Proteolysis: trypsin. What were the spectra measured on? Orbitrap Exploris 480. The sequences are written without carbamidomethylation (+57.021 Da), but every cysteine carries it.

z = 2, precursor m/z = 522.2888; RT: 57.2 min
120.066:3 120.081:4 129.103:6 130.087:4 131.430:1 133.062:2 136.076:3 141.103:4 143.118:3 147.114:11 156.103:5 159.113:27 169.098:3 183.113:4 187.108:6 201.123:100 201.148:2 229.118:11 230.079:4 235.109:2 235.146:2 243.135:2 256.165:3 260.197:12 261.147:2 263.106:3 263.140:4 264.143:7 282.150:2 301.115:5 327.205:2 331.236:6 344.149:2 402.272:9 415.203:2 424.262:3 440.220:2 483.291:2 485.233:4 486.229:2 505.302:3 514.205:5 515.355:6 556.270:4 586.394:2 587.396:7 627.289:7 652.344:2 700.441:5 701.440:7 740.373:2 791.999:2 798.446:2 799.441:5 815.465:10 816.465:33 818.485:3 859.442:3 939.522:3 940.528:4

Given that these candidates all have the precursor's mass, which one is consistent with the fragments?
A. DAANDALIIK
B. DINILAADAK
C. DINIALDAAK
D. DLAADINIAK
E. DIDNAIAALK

Option E.

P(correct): 99%
Fragment matches:
y1-H2O	129.103
y1-NH3	130.087
y1	147.114
a2	201.123
b2	229.118
internal DN	230.079
internal AIA	256.165
y2	260.197
internal DNA	301.115
internal AIAA	327.205
y3	331.236
b3	344.149
y4	402.272
y5	515.355
y6	586.394
y7	700.441
y8-NH3	798.446
y8	815.465